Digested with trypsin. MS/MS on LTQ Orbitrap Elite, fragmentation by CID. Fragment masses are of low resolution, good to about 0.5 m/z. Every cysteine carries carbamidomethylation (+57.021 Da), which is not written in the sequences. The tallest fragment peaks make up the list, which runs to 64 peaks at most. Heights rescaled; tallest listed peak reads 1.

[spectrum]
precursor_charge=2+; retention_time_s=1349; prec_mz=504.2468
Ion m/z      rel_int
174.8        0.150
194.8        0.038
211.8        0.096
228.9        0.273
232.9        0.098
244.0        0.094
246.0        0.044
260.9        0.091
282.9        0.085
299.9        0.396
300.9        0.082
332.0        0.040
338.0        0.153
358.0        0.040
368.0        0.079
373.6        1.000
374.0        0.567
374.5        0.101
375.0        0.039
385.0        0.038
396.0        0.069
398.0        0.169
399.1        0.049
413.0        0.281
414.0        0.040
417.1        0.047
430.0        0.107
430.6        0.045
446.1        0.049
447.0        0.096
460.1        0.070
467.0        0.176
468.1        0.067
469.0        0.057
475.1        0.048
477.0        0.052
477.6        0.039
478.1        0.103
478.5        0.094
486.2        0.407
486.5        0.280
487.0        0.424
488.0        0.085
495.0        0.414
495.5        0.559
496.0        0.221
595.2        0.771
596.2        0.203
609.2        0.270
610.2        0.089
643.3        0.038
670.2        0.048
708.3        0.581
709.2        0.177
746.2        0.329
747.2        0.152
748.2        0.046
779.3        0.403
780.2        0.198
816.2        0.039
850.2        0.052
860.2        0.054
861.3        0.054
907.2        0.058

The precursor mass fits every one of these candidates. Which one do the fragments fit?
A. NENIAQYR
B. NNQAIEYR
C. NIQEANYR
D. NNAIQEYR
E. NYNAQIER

Answer: D
How many b and y ions does each candidate match? 6 for A, 7 for B, 5 for C, 11 for D and 3 for E.

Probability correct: 0.99
Annotated peaks: y1+ at 174.8 | b2-NH3+ at 211.8 | b2+ at 228.9 | b3-NH3+ at 282.9 | b3+ at 299.9 | y2+ at 338.0 | a4+ at 385.0 | b4-NH3+ at 396.0 | b4+ at 413.0 | b4+ 13C at 414.0 | y7++ at 447.0 | y3+ at 467.0 | y3+ 13C at 468.1 | prec-H2O++ at 495.5 | y4+ at 595.2 | y4+ 13C at 596.2 | b6+ at 670.2 | y5+ at 708.3 | y5+ 13C at 709.2 | y6+ at 779.3 | y6+ 13C at 780.2 | b7-NH3+ at 816.2